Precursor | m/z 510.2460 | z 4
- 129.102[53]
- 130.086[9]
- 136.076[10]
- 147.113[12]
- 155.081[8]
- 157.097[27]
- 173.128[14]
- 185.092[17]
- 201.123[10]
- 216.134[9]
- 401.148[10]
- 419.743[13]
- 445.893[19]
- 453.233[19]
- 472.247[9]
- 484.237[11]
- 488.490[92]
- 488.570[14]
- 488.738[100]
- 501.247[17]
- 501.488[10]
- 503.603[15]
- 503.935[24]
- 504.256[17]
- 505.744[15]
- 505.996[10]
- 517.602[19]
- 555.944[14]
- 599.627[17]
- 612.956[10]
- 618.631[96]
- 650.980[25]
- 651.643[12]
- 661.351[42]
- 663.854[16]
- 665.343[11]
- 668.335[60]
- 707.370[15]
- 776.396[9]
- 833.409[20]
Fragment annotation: 129.10 [y1-H2O], 130.09 [y1-NH3], 136.08 [imm(Y)], 147.11 [y1], 155.08 [int(PG)], 157.10 [a2], 185.09 [b2], 216.13 [y2-H2O], 401.15 [int(PGMD)], 445.89 [y10 3+], 488.49 [y16 4+], 488.74 [y16 4+ iso1], 505.74 [precursor-H2O 4+], 506.00 [precursor-H2O 4+ iso1], 517.60 [y12 3+], 555.94 [y13 3+], 599.63 [y14 3+], 618.63 [y15 3+], 650.98 [y16 3+], 668.34 [y10 2+], 833.41 [y13 2+]
Peptide matches:
1. SPGMDSKPWYC[Carbamidomethyl]NKRPSK, probability 90%
Calculated mass: 2036.9561 Da | Error: -0.6 ppm | Share of listed intensity explained: 69% | Residues whose order the peaks leave open: S6-K7, P8-S16

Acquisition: The data were collected using HCD fragmentation. No biological sample was used; the peptides were synthesised.